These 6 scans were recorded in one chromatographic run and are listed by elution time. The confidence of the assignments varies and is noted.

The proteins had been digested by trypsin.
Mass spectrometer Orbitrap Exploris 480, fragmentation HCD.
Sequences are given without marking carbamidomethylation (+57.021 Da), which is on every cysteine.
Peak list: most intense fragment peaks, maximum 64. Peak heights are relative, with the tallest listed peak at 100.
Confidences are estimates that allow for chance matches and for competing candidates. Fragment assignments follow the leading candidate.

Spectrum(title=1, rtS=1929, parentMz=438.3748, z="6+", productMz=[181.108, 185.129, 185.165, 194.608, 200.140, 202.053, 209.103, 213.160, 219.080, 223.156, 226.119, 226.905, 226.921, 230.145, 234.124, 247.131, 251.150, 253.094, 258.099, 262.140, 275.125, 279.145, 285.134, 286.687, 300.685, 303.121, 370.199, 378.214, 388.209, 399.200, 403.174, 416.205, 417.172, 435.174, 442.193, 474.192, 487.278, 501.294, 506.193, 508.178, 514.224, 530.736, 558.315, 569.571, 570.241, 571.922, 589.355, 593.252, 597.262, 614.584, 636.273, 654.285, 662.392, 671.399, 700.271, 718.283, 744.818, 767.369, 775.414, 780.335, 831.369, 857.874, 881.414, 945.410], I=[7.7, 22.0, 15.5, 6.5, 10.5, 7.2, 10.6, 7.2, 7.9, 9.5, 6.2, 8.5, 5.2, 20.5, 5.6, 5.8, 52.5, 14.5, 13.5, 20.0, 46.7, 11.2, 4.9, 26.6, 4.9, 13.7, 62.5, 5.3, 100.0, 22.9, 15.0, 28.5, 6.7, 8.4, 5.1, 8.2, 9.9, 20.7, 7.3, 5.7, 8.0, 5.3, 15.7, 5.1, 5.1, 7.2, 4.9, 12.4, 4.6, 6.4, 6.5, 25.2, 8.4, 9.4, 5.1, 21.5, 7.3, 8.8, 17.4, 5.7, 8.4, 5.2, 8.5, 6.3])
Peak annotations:
* 262.140 = y2 +DK
* 399.200 = y3 +H
* 514.224 = y4 +D
* 718.283 = y6 +GM[Oxidation]
* 831.369 = y7 +L
* 945.410 = y8 +N
* 614.584 = y16^3+
* 251.150 = b2 +IH
* 388.209 = b3 +H
* 194.608 = b3^2+
* 501.294 = b4 +L
* 300.685 = b5^2+ +V
* 671.399 = b6 +A
* 597.262 = y5-CH4SO
* 654.285 = y6-CH4SO
* 700.271 = y6-H2O
* 767.369 = y7-CH4SO
* 881.414 = y8-CH4SO
* 370.199 = b3-H2O
* 223.156 = a2
* 181.108 = int(AH-CO)
* 185.129 = int(AI)
* 185.165 = int(LV-CO)
* 209.103 = int(AH)
* 213.160 = int(LV)
* 247.131 = int(HH-CO)
* 253.094 = int(DH)
* 275.125 = int(HH)
* 487.278 = int(HHLV)
Possible peptides:
* IHHLVAIAM[Dioxidation]AHEMGHNLGM[Oxidation]DHDK, 50%
* IHHLVAIAMAHEM[Dioxidation]GHNLGM[Oxidation]DHDK, 40%
Precursor neutral mass: 2624.205 Da

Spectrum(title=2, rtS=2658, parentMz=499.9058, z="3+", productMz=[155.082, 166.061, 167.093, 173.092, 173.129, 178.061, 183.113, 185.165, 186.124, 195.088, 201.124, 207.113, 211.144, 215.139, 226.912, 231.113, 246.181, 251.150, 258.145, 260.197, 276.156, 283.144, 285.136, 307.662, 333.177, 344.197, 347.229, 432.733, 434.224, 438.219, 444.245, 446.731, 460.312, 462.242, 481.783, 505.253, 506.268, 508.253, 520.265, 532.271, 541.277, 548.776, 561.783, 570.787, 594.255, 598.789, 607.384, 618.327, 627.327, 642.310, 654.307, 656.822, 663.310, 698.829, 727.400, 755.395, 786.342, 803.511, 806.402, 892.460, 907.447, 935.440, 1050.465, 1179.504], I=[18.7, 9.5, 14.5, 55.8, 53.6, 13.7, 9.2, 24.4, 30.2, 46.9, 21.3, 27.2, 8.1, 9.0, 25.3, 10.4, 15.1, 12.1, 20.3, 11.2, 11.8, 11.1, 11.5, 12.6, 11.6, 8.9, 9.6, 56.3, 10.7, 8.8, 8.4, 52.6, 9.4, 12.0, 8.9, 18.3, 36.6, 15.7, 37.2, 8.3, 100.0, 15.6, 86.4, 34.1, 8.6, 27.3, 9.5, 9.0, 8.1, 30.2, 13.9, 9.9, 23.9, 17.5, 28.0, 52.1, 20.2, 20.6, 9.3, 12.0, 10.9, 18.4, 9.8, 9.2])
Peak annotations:
* 276.156 = y2 +EK
* 333.177 = y3 +G
* 167.093 = y3^2+
* 434.224 = y4 +T
* 594.255 = y5 +C
* 541.277 = y9^2+
* 598.789 = y10^2+ +N[Deamidated]
* 663.310 = y11^2+ +E
* 698.829 = y12^2+ +A
* 173.092 = b2 +TA
* 258.145 = y2-H2O
* 532.271 = y9-H2O^2+
* 654.307 = y11-H2O^2+
* 155.082 = b2-H2O
Possible peptides:
* TAEN[Deamidated]FRALCTGEK, 99%
Intensity explained: 25% | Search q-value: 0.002 | Precursor neutral mass: 1496.696 Da

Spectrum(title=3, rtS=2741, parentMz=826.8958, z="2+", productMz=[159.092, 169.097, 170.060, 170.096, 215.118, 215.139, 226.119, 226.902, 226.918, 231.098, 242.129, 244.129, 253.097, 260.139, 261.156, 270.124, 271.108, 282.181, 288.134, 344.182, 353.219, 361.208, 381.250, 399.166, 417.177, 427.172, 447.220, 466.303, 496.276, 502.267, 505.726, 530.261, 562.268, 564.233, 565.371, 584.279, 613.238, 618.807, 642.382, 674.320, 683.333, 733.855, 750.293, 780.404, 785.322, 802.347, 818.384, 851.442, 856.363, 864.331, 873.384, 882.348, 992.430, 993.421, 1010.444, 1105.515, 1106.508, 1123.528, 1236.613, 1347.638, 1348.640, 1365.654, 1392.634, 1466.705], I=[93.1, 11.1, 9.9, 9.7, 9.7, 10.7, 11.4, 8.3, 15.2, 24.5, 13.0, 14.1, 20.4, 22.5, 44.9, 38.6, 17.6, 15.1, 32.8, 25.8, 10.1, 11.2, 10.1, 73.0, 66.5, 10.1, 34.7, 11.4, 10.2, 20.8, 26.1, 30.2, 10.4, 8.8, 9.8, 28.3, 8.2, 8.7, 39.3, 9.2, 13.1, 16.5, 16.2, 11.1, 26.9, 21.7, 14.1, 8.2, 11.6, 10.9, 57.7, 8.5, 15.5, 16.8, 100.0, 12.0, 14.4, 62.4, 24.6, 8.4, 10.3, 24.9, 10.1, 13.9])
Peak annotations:
* 261.156 = y2 +NK
* 447.220 = y4 +GE
* 584.279 = y5 +H
* 802.347 = y6 +W[Dioxidation]
* 873.384 = y7 +A
* 1010.444 = y8 +H
* 505.726 = y8^2+
* 1123.528 = y9 +I
* 562.268 = y9^2+
* 1236.613 = y10 +I
* 618.807 = y10^2+
* 1365.654 = y11 +E
* 683.333 = y11^2+
* 1466.705 = y12 +T
* 733.855 = y12^2+
* 288.134 = b2 +WT
* 417.177 = b3 +E
* 530.261 = b4 +I
* 780.404 = b6 +IH
* 851.442 = b7 +A
* 1392.634 = b11
* 244.129 = y2-NH3
* 785.322 = y6-NH3
* 856.363 = y7-NH3
* 992.430 = y8-H2O
* 993.421 = y8-NH3
* 1105.515 = y9-H2O
* 1106.508 = y9-NH3
* 1347.638 = y11-H2O
* 1348.640 = y11-NH3
* 674.320 = y11-H2O^2+
* 270.124 = b2-H2O
* 399.166 = b3-H2O
* 260.139 = a2
* 502.267 = a4
* 818.384 = precursor-NH3^2+
* 231.098 = int(TE)
* 344.182 = int(TEI)
* 427.172 = int(HAW[Dioxidation])
* 564.233 = int(HAW[Dioxidation]H)
* 159.092 = immonium W
Possible peptides:
* WTEIIHAW[Dioxidation]HGENK, 90%
Intensity explained: 79% | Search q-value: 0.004 | Precursor neutral mass: 1651.777 Da

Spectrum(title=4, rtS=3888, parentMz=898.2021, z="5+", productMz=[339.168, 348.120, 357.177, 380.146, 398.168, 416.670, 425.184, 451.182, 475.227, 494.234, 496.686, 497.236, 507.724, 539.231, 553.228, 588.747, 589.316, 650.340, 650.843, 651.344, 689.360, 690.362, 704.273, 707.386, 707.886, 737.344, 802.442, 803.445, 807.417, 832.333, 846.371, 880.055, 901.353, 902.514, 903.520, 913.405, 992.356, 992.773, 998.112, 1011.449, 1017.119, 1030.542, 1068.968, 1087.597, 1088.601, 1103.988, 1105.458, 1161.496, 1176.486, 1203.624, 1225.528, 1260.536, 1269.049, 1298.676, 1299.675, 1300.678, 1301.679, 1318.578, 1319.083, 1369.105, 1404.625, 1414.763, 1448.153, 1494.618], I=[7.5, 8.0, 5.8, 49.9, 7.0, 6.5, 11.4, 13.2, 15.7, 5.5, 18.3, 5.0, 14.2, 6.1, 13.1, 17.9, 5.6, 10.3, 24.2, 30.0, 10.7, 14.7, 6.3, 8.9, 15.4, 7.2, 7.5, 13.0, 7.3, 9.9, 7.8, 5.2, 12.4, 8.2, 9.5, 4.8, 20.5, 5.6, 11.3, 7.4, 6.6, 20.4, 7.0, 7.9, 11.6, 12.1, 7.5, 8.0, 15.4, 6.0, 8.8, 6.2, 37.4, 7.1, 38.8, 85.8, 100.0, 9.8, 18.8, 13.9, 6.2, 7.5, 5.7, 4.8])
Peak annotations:
* 1103.988 = y17^2+
* 1161.496 = y18^2+ +D
* 1225.528 = y19^2+ +Q
* 1269.049 = y20^2+ +S
* 846.371 = y20^3+
* 1318.578 = y21^2+ +V
* 1369.105 = y22^2+ +T
* 1404.625 = y23^2+ +A
* 1448.153 = y24^2+ +S
* 998.112 = y25^3+ +P
* 1017.119 = y26^3+ +G
* 704.273 = b6
* 832.333 = b7 +Q
* 992.356 = b8 +C
* 1105.458 = b9 +I
* 1176.486 = b10 +A
* 1260.536 = y20-NH3^2+
* 357.177 = int(PSAT)
* 1319.083 = y21^2+ 13C
Possible peptides:
* CPIM[Oxidation]ADQCIALFGPSATVSQDACFQFNREGNHYGYCRK selected as M+2, 85%
Intensity explained: 24% | Precursor neutral mass: 4485.974 Da (M+2 peak)

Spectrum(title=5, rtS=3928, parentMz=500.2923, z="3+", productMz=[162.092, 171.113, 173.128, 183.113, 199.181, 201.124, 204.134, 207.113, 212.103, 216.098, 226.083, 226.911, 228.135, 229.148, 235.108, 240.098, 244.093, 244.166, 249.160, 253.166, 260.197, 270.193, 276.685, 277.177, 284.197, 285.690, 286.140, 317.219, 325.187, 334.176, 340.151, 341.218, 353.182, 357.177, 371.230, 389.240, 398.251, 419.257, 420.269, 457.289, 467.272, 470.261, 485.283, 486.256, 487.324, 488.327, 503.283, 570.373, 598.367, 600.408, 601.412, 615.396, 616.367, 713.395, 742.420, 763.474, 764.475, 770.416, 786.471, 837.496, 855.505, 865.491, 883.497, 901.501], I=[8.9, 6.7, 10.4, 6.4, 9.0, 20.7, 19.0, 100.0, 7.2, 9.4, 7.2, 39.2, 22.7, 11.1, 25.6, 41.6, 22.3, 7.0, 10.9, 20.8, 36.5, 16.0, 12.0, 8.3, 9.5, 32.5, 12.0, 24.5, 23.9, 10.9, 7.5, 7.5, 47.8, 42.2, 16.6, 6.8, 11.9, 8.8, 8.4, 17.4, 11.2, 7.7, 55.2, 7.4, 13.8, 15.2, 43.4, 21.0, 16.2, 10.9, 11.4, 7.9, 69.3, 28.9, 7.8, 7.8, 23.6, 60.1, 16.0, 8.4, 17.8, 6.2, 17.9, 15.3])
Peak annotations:
* 260.197 = y2 +LK
* 389.240 = y3 +Q[Deamidated]
* 503.283 = y4 +N
* 616.367 = y5 +L
* 786.471 = y7 +GL
* 901.501 = y8 +D
* 270.193 = b2 +LR
* 398.251 = b3 +Q
* 485.283 = b4 +S
* 598.367 = b5 +L
* 713.395 = b6 +D
* 770.416 = b7 +G
* 883.497 = b8 +L
* 371.230 = y3-H2O
* 486.256 = y4-NH3
* 253.166 = b2-NH3
* 467.272 = b4-H2O
* 865.491 = b8-H2O
* 457.289 = a4
* 570.373 = a5
* 742.420 = a7
* 855.505 = a8
* 284.197 = int(GLL)
* 286.140 = int(LDG)
* 341.218 = int(LLN)
* 357.177 = int(LNQ[Deamidated])
* 470.261 = int(LLNQ[Deamidated])
Possible peptides:
* LRQSLDGLLNQ[Deamidated]LK, 95%
* LRQSLDGLLN[Deamidated]QLK, 5%
Intensity explained: 47% | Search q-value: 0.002 | Precursor neutral mass: 1497.855 Da

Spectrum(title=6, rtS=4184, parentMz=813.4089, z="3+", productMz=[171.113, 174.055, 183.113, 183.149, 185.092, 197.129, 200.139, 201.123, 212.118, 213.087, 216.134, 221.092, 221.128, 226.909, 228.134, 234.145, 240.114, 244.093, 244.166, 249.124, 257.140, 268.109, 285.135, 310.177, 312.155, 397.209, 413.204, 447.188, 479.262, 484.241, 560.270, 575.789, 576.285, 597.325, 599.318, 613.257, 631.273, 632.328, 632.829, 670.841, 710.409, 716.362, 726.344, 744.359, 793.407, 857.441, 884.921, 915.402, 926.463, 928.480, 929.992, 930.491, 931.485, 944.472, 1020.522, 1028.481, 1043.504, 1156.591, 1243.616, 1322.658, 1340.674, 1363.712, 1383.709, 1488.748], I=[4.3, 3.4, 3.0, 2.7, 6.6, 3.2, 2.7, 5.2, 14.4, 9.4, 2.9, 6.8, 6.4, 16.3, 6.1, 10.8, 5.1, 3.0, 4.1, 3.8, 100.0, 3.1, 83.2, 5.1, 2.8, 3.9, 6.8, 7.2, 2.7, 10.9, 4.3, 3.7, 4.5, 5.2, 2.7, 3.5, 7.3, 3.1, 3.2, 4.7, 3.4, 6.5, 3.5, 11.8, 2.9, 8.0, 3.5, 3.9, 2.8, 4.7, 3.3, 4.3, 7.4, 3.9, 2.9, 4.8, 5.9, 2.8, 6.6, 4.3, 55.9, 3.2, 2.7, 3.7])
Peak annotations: none
Possible peptides: not identified
Precursor neutral mass: 2437.205 Da